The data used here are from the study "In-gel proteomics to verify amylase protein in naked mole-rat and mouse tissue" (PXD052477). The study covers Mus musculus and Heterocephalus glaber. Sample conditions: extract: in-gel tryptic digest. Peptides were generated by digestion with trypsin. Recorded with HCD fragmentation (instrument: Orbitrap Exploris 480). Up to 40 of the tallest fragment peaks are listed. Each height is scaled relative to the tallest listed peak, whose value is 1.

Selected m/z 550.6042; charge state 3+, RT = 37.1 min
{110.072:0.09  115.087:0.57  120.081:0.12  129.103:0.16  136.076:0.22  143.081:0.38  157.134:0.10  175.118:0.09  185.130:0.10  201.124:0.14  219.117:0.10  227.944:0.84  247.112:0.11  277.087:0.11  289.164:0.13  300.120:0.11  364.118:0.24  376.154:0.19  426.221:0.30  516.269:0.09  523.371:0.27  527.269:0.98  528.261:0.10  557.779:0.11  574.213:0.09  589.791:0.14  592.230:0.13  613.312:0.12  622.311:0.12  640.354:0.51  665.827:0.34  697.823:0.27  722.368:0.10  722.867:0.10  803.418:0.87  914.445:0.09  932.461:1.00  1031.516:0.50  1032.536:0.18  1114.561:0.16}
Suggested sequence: AALSEM(+15.99)VEYITHNR, 99%
Modified residues: oxidation on M6 | Elemental formula: C70H112N20O24S | Theoretical neutral mass: 1648.7879 Da | Share of listed intensity explained: 71% | Backbone bonds with an ion: 11 of 13 | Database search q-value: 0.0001 | Stretches of unproven order: S4-E5
Fragment assignments: 110.072 = immonium H | 115.087 = a_2+ | 136.076 = immonium Y | 143.081 = b_2+ | 157.134 = AL-CO internal | 175.118 = y_1+ | 185.130 = AL internal | 201.124 = LS internal | 219.117 = M(+15.99)V-CO internal | 247.112 = M(+15.99)V internal | 277.087 = EM(+15.99) internal | 289.164 = y_2+ | 364.118 = SEM(+15.99) internal | 376.154 = EM(+15.99)V internal | 426.221 = y_3+ | 516.269 = y_8++ | 527.269 = y_4+ | 589.791 = y_9++ | 640.354 = y_5+ | 665.827 = y_11-CH4SO++ | 697.823 = y_11++ | 803.418 = y_6+ | 914.445 = y_7-H2O+ | 932.461 = y_7+ | 1114.561 = y_9-CH4SO+